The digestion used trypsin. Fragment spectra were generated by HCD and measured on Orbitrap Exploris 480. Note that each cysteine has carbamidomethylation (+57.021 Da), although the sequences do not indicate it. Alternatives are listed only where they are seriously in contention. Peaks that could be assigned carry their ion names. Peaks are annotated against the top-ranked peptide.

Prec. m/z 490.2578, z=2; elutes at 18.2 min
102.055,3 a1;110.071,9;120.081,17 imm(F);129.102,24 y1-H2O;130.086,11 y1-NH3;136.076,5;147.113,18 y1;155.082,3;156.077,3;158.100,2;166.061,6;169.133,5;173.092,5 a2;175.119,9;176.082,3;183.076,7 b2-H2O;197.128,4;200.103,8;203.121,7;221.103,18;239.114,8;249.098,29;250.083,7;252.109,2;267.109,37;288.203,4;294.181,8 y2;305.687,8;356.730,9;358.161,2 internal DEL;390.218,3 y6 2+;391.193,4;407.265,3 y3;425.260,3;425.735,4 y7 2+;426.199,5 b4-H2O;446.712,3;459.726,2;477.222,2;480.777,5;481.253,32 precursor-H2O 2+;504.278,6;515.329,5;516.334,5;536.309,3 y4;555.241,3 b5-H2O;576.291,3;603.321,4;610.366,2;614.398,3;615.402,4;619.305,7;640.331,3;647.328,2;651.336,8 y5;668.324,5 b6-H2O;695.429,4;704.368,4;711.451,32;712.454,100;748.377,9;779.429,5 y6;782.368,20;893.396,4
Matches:
#1 EAKDELFK (99%)
Mods: none
Calculated monoisotopic mass: 978.5022 Da
Precursor error: -1.2 ppm
Explained intensity: 28%
Bond coverage: 7 of 7
Source protein: Large ribosomal subunit protein uL29 (rpmC, A0A2A2UIQ2)
Measured neutral mass: 978.501 Da
Order not shown by the fragments: none
Probably mixed in: AQYDISER, 2+, precursor 491.23. Ions: 175.119 is y1 | 200.103 is b2 | 391.193 is y3 | 504.278 is y4 | 619.305 is y5 | 782.368 is y6